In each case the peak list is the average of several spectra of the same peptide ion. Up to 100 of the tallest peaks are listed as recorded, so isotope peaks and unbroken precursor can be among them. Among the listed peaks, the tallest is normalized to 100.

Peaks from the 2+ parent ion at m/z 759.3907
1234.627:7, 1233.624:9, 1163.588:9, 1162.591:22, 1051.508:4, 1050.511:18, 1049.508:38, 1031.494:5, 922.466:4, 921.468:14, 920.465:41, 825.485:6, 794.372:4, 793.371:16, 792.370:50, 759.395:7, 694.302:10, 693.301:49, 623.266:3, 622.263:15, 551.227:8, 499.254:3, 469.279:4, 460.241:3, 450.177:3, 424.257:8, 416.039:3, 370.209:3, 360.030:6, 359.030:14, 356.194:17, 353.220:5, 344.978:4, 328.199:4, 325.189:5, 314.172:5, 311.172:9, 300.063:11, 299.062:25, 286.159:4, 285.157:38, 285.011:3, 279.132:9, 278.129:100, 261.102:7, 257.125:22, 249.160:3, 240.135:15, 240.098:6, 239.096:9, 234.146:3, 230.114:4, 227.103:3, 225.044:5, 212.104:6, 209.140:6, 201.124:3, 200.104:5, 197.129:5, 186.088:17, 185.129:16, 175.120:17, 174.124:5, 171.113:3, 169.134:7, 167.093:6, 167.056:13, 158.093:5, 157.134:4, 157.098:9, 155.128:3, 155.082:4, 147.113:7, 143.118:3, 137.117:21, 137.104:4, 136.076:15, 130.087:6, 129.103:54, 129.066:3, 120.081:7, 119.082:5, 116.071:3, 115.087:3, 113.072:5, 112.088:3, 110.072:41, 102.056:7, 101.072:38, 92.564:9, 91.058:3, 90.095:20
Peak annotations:
- y2, 278.13
- a2, 129.10
- y8, 792.37
- y7, 693.30
- y9, 920.47
- y10, 1049.51
- immonium Q, 101.07
- b3, 285.16
- int(GQA), 257.13
- y11, 1162.59
- y10 isotope, 1050.51
- y1, 175.12
- int(GQ), 186.09
- b4, 356.19
- int(AL), 185.13
- y8 isotope, 793.37
- y6, 622.26
- y9 isotope, 921.47
- y7 isotope, 694.30
- y12, 1233.62
- b2, 157.10
- y11 isotope, 1163.59
- y2 isotope, 279.13
- y5, 551.23
- parent++, 759.40
- immonium E, 102.06
- y2-NH3, 261.10
- y12 isotope, 1234.63
- int(ATG-H2O), 212.10
- b8, 825.49
- y10-H2O, 1031.49
- y1-NH3, 158.09
- int(ALE), 314.17
- int(QA), 200.10
- int(AL-CO), 157.13
- a4, 328.20
- int(ATG), 230.11
- b5, 469.28
- y8 2nd isotope, 794.37
- b3 isotope, 286.16
- y9 2nd isotope, 922.47
- y10 2nd isotope, 1051.51
- y6 isotope, 623.27
- int(VA-CO), 143.12
- y4, 450.18
- int(VA), 171.11
- int(GQAL), 370.21
- immonium R-NH3, 112.09
Hits: {"VGQALEKVAATGDCR": "99%"}
Molecular formula: C62H108N20O22S; Monoisotopic mass: 1516.7668 Da; Share of listed intensity explained: 68%; Backbone bonds with an ion: 12 of 14

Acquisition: In terms of species, the sample is from Escherichia coli. Peptides were fragmented with HCD.